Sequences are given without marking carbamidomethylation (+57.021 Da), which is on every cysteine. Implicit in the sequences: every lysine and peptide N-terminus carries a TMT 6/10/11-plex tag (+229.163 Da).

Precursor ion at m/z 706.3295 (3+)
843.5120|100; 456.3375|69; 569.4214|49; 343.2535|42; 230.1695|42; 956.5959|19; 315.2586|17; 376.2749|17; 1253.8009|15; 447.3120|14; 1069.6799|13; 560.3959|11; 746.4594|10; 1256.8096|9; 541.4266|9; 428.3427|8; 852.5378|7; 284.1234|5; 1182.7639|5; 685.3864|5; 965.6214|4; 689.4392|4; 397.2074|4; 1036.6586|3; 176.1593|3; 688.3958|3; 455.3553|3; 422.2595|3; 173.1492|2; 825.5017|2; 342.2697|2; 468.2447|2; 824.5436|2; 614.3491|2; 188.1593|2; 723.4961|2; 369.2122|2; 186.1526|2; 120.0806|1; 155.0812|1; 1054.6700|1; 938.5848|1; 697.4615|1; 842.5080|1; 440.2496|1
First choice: HALSADFPDSSFMCFR
Match confidence: 0.60
Peak identities: 230.17 cleaved tag; 120.08 imm(F)

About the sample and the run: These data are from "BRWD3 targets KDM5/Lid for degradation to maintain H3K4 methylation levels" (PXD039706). The sample was obtained from Drosophila melanogaster. The sample: material: embryos; time: 18-24 h after egg laying; extract: anti-HA immunoprecipitation; mixed conditions: BRWD3-HA IP and Oregon-R control IP, 3 replicates each. Peptides were generated by digestion with trypsin. Spectra were recorded on Orbitrap Fusion using HCD fragmentation.